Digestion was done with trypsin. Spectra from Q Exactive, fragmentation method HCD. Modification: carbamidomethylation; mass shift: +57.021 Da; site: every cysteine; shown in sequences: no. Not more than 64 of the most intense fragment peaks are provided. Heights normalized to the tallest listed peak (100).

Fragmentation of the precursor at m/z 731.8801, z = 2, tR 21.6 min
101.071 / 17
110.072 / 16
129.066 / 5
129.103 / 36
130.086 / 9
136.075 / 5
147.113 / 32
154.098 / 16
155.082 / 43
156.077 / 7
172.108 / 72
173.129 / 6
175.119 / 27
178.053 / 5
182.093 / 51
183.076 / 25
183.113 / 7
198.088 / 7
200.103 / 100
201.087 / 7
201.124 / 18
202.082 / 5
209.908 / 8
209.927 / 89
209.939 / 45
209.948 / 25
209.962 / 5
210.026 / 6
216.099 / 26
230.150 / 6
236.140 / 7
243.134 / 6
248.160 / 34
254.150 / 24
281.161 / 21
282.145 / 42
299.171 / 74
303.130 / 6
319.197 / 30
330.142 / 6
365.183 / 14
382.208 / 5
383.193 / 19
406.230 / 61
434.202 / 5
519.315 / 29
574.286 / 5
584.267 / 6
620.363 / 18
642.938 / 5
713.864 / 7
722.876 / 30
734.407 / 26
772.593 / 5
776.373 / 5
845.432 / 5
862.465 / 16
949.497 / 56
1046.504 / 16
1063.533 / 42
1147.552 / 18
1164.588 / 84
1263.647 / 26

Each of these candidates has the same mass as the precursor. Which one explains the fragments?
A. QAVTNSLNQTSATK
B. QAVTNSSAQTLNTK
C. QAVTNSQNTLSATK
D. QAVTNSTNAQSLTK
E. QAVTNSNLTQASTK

C
Ion matches (b and y): 11 for A, 9 for B, 14 for C, 9 for D and 10 for E.

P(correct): 99%
Explained peaks:
m/z 147.113: y1
m/z 248.160: y2
m/z 319.197: y3
m/z 406.230: y4
m/z 519.315: y5
m/z 620.363: y6
m/z 734.407: y7
m/z 862.465: y8
m/z 949.497: y9
m/z 1063.533: y10
m/z 1164.588: y11
m/z 1263.647: y12
m/z 200.103: b2
m/z 299.171: b3
m/z 129.103: y1-H2O
m/z 130.086: y1-NH3
m/z 230.150: y2-H2O
m/z 845.432: y8-NH3
m/z 1046.504: y10-NH3
m/z 1147.552: y11-NH3
m/z 574.286: y11-NH3++
m/z 182.093: b2-H2O
m/z 183.076: b2-NH3
m/z 281.161: b3-H2O
m/z 282.145: b3-NH3
m/z 382.208: b4-H2O
m/z 383.193: b4-NH3
m/z 584.267: b6-NH3
m/z 101.071: a1
m/z 172.108: a2
m/z 722.876: prec-H2O++
m/z 173.129: int. VT-CO
m/z 183.113: int. VT-H2O
m/z 198.088: int. TN-H2O
m/z 201.124: int. VT
m/z 202.082: int. NS
m/z 216.099: int. TN
m/z 303.130: int. TNS
m/z 330.142: int. NSQ